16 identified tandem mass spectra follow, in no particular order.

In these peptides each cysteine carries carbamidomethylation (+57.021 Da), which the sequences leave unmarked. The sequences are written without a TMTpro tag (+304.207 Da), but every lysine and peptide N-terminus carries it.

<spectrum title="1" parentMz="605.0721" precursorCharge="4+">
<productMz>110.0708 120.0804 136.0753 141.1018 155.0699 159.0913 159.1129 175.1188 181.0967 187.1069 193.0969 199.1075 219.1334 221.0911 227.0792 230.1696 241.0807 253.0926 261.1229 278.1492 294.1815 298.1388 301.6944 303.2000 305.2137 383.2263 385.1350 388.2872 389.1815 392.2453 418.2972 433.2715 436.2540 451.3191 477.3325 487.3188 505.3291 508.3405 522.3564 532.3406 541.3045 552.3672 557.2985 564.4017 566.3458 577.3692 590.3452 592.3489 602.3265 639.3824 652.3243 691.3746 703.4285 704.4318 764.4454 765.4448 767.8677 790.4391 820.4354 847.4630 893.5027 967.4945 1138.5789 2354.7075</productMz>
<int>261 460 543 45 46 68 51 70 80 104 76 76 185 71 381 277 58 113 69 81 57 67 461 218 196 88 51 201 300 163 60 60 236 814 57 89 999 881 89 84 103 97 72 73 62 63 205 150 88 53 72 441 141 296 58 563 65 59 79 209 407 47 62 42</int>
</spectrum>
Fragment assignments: 451.3191: y1, 508.3405: y2, 639.3824: y3, 541.3045: y7++, 436.2540: b1, 691.3746: b4, 790.4391: b5, 847.4630: b6, 1138.5789: b8, 602.3265: b3-H2O, 592.3489: a3, 383.2263: internal PTLA, 389.1815: internal YQP, 136.0753: immonium Y, 305.2137: whole tag
Rank 1: MPSAVGYQPTLAEEMGK (confidence 99%)
Measured neutral mass: 2416.259 Da

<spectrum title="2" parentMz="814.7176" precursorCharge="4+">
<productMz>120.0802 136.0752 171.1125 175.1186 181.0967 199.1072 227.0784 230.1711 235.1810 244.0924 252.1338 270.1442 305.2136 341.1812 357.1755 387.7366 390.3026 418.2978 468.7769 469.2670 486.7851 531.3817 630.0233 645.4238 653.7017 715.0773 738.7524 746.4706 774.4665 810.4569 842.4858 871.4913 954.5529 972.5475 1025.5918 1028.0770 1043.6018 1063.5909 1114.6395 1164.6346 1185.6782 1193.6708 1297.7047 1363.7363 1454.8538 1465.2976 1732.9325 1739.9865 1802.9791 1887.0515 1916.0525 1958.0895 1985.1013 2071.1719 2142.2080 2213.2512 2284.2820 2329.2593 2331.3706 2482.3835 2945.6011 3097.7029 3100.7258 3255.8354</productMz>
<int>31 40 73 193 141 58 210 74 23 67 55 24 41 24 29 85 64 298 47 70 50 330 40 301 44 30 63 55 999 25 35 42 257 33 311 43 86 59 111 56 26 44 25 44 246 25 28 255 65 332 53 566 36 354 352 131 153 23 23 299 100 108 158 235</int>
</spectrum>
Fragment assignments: 175.1186: y1, 1454.8538: y7, 1739.9865: y10, 1887.0515: y11, 1958.0895: y12, 2071.1719: y13, 2142.2080: y14, 2213.2512: y15, 2284.2820: y16, 2482.3835: y18, 418.2978: b1, 531.3817: b2, 645.4238: b3, 774.4665: b4, 1043.6018: b7, 1114.6395: b8, 1185.6782: b9, 1297.7047: y19-NH3++, 954.5529: b6-H2O, 1025.5918: b7-H2O, 390.3026: a1, 746.4706: a4, 810.4569: p-NH3++++, 3255.8354: p, 171.1125: internal GL, 181.0967: internal PT-H2O, 199.1072: internal PT, 244.0924: internal NE, 252.1338: internal PTA-H2O, 270.1442: internal PTA, 341.1812: internal PTAA, 357.1755: internal INE, 120.0802: immonium F, 305.2136: whole tag
Rank 1: IINEPTAAALAFGLDKNEKGDR (confidence 99%)
Measured neutral mass: 3254.841 Da

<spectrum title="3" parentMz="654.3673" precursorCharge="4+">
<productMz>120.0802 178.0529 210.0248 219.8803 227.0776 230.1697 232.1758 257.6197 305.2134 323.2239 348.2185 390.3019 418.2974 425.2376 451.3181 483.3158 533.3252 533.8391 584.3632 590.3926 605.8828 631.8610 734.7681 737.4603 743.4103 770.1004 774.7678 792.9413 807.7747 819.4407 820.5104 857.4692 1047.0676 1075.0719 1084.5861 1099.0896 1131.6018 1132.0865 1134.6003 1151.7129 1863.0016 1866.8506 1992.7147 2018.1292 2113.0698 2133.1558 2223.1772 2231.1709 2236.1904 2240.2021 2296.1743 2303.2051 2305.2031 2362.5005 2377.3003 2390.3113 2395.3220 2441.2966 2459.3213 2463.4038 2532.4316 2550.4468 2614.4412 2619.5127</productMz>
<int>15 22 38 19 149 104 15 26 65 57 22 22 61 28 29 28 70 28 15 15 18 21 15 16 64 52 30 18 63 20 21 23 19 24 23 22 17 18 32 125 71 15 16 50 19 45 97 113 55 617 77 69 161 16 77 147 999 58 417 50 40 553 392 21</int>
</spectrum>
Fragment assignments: 451.3181: y1, 1099.0896: y13++, 418.2974: b1, 533.3252: b2, 483.3158: b3++, 533.8391: b4++, 584.3632: b5++, 743.4103: b8++, 792.9413: b9++, 857.4692: b10++, 590.3926: y2-NH3, 737.4603: y3-NH3, 2018.1292: y12-CH4SO, 2133.1558: y13-CH4SO, 390.3019: a1, 2614.4412: p, 120.0802: immonium F, 305.2134: whole tag
Rank 1: IDKTTCTGVEM[+15.9949]FRK (confidence 90%)
Measured neutral mass: 2613.440 Da

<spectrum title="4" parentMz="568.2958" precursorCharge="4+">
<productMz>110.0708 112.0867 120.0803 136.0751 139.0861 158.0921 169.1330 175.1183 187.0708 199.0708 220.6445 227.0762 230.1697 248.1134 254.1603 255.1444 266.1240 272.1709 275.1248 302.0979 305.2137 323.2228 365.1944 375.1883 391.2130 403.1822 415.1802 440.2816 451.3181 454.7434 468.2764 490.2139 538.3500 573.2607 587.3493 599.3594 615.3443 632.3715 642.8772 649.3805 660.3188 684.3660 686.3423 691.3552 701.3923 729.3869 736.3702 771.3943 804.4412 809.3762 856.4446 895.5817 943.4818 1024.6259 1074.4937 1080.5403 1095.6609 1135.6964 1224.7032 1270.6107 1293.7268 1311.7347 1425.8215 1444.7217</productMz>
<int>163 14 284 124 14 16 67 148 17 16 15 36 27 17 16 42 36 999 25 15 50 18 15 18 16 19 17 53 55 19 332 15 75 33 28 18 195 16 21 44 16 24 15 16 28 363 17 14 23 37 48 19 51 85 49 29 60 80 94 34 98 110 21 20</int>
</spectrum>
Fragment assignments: 175.1183: y1, 272.1709: y2, 573.2607: y5, 686.3423: y6, 856.4446: y8, 943.4818: y9, 1080.5403: y10, 1444.7217: y14, 771.3943: y15++, 468.2764: b1, 615.3443: b2, 729.3869: b3, 736.3702: b11++, 158.0921: y1-NH3, 254.1603: y2-H2O, 255.1444: y2-NH3, 391.2130: y7-H2O++, 440.2816: a1, 587.3493: a2, 701.3923: a3, 187.0708: internal GE, 266.1240: internal GAH, 275.1248: internal HH, 302.0979: internal GED, 365.1944: internal VGAH, 403.1822: internal GAHH, 415.1802: internal IGED, 110.0708: immonium H, 112.0867: immonium R-NH3, 120.0803: immonium F, 136.0751: immonium Y, 305.2137: whole tag
Rank 1: YFNPVGAHHSGLIGEDPR (confidence 99%)
Measured neutral mass: 2269.154 Da

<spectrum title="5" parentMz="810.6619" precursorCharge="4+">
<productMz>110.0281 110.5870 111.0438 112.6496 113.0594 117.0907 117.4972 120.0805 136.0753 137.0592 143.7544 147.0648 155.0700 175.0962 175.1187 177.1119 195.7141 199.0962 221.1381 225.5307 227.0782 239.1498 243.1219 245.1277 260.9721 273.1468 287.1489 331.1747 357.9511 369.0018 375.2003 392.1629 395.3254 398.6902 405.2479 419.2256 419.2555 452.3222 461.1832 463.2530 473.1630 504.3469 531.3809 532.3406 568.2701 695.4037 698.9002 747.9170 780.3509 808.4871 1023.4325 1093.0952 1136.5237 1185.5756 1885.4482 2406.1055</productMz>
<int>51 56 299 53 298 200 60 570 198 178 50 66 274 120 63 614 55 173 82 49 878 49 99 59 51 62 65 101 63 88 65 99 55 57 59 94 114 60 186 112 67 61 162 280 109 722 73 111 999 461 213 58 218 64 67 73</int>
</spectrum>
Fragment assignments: 175.1187: y1, 568.2701: y4, 780.3509: y6, 1023.4325: y8, 1136.5237: y9, 419.2555: b1, 532.3406: b2, 695.4037: b3, 808.4871: b4, 504.3469: a2, 245.1277: internal PF, 392.1629: internal PFM[+15.9949], 419.2256: internal LFGT, 120.0805: immonium F, 136.0753: immonium Y
Rank 1: NLYLFGTGTGLAPFM[+15.9949]SIIQDPDTYER (confidence 90%)
Measured neutral mass: 3238.618 Da

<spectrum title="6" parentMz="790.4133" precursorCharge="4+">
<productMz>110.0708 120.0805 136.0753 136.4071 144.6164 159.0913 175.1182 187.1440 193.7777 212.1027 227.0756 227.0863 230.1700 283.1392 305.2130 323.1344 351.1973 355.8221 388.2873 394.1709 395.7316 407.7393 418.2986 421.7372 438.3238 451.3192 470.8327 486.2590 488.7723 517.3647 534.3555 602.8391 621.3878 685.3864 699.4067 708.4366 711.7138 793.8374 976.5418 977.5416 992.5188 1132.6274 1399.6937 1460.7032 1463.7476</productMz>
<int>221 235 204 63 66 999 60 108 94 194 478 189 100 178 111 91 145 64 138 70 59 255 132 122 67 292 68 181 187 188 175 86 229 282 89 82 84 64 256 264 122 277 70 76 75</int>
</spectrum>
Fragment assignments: 451.3192: y1, 685.3864: y3, 418.2986: b1, 517.3647: b2, 976.5418: b6, 1132.6274: b8, 534.3555: y2-CH4SO, 621.3878: y3-CH4SO, 283.1392: internal PNA, 159.0913: immonium W, 305.2130: whole tag, 977.5416: b6 isotope
Rank 1: LVSGEWVGALAMSEPNAGSDVVSM[+15.9949]K (confidence 90%)
Measured neutral mass: 3157.624 Da

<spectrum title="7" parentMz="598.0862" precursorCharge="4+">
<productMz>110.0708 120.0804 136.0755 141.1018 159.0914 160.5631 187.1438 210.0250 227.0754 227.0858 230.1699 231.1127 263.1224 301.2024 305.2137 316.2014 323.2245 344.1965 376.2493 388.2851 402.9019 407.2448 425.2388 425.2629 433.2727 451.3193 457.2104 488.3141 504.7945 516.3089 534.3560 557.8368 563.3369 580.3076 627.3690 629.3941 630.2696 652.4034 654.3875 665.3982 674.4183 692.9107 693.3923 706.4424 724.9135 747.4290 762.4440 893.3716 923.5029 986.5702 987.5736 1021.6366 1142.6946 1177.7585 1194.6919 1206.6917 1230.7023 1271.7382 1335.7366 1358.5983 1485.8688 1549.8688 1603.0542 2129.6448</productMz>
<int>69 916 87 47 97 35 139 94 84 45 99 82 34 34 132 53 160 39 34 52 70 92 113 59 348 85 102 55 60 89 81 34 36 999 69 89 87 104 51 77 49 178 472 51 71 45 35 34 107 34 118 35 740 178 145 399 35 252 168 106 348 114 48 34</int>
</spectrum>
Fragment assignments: 425.2629: y5++, 1206.6917: y8, 402.9019: y8+++, 1335.7366: y9, 724.9135: y10++, 1549.8688: y11, 376.2493: b1, 433.2727: b2, 580.3076: b3, 693.3923: b4, 1142.6946: y8-CH4SO, 1271.7382: y9-CH4SO, 692.9107: y10-CH4SO++, 1485.8688: y11-CH4SO, 516.3089: b3-CH4SO, 629.3941: b4-CH4SO, 923.5029: b6-H2O, 665.3982: a4, 120.0804: immonium F, 305.2137: whole tag
Rank 1: AGM[+15.9949]IFTIEPM[+15.9949]INAGKR (confidence 99%)
Measured neutral mass: 2388.316 Da

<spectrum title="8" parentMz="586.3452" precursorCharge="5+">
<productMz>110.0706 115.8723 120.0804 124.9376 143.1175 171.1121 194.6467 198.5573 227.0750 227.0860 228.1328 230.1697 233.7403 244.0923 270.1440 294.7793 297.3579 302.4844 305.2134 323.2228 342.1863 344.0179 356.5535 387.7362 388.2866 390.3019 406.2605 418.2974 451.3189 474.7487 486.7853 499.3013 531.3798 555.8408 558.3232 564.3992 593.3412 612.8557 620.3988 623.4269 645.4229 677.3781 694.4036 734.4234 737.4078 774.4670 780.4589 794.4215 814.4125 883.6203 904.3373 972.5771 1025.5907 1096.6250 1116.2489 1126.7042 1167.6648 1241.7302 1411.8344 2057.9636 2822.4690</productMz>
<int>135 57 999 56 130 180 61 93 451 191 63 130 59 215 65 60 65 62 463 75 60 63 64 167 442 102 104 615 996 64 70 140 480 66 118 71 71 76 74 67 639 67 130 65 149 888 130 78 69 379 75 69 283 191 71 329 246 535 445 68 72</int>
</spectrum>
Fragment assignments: 451.3189: y1, 694.4036: y3, 1126.7042: y4, 1241.7302: y5, 1411.8344: y7, 418.2974: b1, 531.3798: b2, 645.4229: b3, 774.4670: b4, 677.3781: y3-NH3, 612.8557: y5-NH3++, 1025.5907: b7-H2O, 1096.6250: b8-H2O, 1167.6648: b9-H2O, 390.3019: a1, 143.1175: internal GL-CO, 171.1121: internal GL, 228.1328: internal IN, 244.0923: internal NE, 270.1440: internal PTA, 120.0804: immonium F, 305.2134: whole tag
Rank 1: IINEPTAAALAFGLDKNEK (confidence 99%)
Measured neutral mass: 2926.690 Da

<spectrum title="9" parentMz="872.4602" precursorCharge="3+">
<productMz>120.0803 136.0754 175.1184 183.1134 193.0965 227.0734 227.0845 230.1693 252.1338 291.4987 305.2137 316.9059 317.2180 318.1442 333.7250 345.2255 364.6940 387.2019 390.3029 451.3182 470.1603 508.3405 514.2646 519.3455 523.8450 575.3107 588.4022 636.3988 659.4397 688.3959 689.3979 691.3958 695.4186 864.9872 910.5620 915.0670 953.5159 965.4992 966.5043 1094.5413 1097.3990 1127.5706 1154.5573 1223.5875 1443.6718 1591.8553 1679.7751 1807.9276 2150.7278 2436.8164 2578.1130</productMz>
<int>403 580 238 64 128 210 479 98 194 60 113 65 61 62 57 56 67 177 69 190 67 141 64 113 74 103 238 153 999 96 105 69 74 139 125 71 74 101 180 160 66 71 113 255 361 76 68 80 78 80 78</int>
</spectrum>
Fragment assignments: 175.1184: y1, 345.2255: y3, 575.3107: y5, 688.3959: y6, 965.4992: y9, 1094.5413: y10, 1223.5875: y11, 1443.6718: y13, 588.4022: b3, 659.4397: b4, 910.5620: b7, 390.3029: a1, 252.1338: internal PPG, 318.1442: internal PGY, 514.2646: internal PPGYV, 136.0754: immonium Y, 305.2137: whole tag
Rank 1: LIGAPPGYVGYEEGGYLTEAVR (confidence 99%)
Measured neutral mass: 2614.359 Da

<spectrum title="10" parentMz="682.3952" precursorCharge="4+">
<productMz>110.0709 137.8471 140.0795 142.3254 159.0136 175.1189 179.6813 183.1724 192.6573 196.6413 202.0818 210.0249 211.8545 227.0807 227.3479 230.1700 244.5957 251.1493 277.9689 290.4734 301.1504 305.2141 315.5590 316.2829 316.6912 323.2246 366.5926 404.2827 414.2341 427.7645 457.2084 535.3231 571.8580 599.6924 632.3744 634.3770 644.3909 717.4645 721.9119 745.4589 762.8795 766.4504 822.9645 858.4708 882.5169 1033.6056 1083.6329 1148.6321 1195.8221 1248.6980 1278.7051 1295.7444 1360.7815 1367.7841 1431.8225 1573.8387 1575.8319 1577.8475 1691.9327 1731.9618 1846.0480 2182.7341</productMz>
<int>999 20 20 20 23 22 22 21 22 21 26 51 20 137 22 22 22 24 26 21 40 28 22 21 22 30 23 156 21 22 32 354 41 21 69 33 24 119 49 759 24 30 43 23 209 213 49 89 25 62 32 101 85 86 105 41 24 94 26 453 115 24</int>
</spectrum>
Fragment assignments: 175.1189: y1, 1033.6056: y7, 1148.6321: y8, 1360.7815: y10, 1431.8225: y11, 822.9645: y13++, 1731.9618: y14, 404.2827: b1, 535.3231: b2, 632.3744: b3, 745.4589: b4, 882.5169: b5, 1295.7444: b9, 717.4645: a4, 202.0818: internal SN, 251.1493: internal IH, 301.1504: internal SNV, 414.2341: internal ISNV, 110.0709: immonium H, 305.2141: whole tag
Rank 1: VMPIHISNVALVDANGKPSR (confidence 99%)
Measured neutral mass: 2725.552 Da

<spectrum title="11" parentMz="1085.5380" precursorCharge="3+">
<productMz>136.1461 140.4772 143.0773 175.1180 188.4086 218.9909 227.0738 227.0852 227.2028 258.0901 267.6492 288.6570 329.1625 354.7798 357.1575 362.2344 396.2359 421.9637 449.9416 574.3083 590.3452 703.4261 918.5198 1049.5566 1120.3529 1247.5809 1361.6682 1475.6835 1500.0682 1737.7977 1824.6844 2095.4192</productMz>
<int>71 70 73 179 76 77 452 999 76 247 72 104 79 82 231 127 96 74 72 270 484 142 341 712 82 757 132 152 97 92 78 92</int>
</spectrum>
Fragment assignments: 175.1180: y1, 574.3083: y4, 1247.5809: y10, 1475.6835: y12, 362.2344: b1, 590.3452: b3, 703.4261: b4, 918.5198: b6, 1049.5566: b7, 258.0901: internal PC, 357.1575: internal QMP
Rank 1: GLDISQMPCVINFDLPFNAEDYVHR (confidence 90%)
Measured neutral mass: 3253.592 Da

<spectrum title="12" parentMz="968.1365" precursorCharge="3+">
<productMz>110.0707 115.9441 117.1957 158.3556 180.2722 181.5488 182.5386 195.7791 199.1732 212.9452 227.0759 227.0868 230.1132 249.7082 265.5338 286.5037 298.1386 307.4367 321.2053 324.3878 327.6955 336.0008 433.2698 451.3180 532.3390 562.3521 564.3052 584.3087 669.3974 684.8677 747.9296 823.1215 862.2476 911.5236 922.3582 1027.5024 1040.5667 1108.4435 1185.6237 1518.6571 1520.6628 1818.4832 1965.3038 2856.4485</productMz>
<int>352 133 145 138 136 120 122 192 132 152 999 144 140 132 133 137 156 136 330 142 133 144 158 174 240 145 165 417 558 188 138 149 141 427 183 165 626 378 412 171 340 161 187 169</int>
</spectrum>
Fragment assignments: 922.3582: y7, 1108.4435: y8, 1518.6571: y12, 433.2698: b1, 532.3390: b2, 669.3974: b3, 911.5236: b5, 1040.5667: b6, 564.3052: b7++, 298.1386: internal PAE, 110.0707: immonium H
Rank 1: QVHLEESGLSPAEIWCNESQER (confidence 90%)
Measured neutral mass: 2901.388 Da

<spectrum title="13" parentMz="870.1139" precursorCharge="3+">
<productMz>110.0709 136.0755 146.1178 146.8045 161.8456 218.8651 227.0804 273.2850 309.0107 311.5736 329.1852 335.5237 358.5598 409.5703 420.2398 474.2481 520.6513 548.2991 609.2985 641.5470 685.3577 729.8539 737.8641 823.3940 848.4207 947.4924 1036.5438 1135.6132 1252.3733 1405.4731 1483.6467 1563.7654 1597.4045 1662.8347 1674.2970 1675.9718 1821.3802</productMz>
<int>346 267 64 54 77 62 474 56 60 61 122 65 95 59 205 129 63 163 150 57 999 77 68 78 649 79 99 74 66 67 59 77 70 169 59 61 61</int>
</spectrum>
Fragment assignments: 609.2985: y5, 823.3940: y7, 420.2398: b1, 548.2991: b2, 685.3577: b3, 848.4207: b4, 947.4924: b5, 474.2481: b5++, 737.8641: b10++, 110.0709: immonium H, 136.0755: immonium Y
Rank 1: DQHYVVQNGEVVIVDEFTGR (confidence 90%)
Measured neutral mass: 2607.320 Da

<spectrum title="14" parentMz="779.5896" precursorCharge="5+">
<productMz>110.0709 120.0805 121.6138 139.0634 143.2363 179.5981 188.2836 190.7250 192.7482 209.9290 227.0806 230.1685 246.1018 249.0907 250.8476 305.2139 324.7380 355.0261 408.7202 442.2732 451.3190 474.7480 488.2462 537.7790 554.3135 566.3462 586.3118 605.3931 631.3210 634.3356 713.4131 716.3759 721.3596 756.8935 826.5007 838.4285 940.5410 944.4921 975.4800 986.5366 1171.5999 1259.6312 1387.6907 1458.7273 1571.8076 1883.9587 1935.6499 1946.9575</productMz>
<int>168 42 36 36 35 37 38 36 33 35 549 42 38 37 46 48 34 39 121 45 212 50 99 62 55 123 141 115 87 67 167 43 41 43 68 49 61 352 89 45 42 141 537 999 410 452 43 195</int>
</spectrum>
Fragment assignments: 451.3190: y1, 1946.9575: y13, 634.3356: b3, 838.4285: b5, 975.4800: b6, 488.2462: b6++, 537.7790: b7++, 1259.6312: b9, 1387.6907: b11, 1458.7273: b12, 1571.8076: b13, 721.3596: b12-NH3++, 1883.9587: b17-CH4SO, 249.0907: internal M[+15.9949]T, 110.0709: immonium H, 120.0805: immonium F, 305.2139: whole tag
Rank 1: DVDGFHVANAGALM[+15.9949]TGAPLFRPCTPYGCM[+15.9949]K (confidence 90%)
Measured neutral mass: 3892.912 Da

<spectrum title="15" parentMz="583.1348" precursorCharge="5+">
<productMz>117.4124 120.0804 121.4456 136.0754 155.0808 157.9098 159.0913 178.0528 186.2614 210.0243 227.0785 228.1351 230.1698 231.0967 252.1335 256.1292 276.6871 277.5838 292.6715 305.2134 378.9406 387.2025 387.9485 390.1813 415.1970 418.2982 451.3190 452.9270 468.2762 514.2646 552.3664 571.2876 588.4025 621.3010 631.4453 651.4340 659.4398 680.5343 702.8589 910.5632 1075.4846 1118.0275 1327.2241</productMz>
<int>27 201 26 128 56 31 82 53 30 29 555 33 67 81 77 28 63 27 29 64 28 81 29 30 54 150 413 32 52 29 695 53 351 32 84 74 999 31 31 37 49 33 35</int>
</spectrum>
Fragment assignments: 451.3190: y1, 552.3664: y2, 276.6871: y2++, 651.4340: y3, 418.2982: b1, 588.4025: b3, 659.4398: b4, 910.5632: b7, 468.2762: y6-NH3++, 631.4453: a4, 155.0808: internal PG, 228.1351: internal GGL, 231.0967: internal TE, 252.1335: internal PPG, 415.1970: internal PPGY, 514.2646: internal PPGYV, 571.2876: internal PPGYVG, 621.3010: internal PGYVGF, 120.0804: immonium F, 136.0754: immonium Y, 305.2134: whole tag
Rank 1: LIGAPPGYVGFDQGGLLTEAVTK (confidence 90%)
Measured neutral mass: 2910.638 Da

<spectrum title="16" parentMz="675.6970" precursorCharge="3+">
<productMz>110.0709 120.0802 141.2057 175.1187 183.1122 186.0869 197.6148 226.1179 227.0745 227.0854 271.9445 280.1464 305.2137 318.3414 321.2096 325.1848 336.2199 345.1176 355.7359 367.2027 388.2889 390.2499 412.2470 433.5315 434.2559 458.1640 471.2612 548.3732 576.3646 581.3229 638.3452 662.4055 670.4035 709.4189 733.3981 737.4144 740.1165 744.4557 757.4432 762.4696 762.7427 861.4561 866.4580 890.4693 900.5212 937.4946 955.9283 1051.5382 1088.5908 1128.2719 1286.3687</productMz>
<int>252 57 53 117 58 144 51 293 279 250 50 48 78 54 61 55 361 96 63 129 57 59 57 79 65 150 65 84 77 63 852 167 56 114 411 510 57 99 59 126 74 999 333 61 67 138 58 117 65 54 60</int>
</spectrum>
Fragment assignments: 175.1187: y1, 733.3981: y6, 367.2027: y6++, 861.4561: y8, 1088.5908: y10, 434.2559: b1, 581.3229: b2, 638.3452: b3, 737.4144: b4, 866.4580: b5, 937.4946: b6, 1051.5382: b7, 709.4189: a4, 186.0869: internal AN, 226.1179: internal PQ, 325.1848: internal PQV, 120.0802: immonium F, 305.2137: whole tag
Rank 1: EFGVEANIGAPQVAYR (confidence 99%)
Measured neutral mass: 2024.069 Da

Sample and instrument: Proteolysis was carried out with trypsin. Instrument for these spectra: Orbitrap Exploris 480. Where isotope peaks gave a fragment's charge, it was converted to its singly charged m/z.